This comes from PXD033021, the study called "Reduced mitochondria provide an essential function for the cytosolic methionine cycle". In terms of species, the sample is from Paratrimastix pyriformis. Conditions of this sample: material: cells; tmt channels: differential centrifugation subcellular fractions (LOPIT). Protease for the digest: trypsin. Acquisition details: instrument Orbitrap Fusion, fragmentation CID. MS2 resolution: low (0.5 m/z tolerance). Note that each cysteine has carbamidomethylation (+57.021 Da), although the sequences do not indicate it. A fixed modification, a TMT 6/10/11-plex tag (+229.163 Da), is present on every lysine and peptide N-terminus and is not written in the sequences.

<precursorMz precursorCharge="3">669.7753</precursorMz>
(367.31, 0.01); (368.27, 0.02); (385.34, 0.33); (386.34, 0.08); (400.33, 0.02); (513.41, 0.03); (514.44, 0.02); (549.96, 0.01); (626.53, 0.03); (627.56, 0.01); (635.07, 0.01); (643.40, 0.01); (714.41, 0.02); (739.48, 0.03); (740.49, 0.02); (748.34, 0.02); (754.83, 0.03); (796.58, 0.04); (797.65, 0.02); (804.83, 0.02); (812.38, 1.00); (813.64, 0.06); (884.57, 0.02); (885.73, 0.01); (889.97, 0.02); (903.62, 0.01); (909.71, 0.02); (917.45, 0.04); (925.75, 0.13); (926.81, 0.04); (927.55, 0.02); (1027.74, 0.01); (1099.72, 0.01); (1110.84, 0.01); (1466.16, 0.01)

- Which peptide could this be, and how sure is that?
  GLILLGIAGIKDPLR
Confidence: very high
Runners-up: none

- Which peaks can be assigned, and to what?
  385.34	y3
1027.74	y7
748.34	y12++
804.83	y13++
400.33	b2
513.41	b3
626.53	b4
796.58	b6
909.71	b7
754.83	b11++
812.38	b12++
917.45	b14++
386.34	y3 isotope
627.56	b4 isotope
797.65	b6 isotope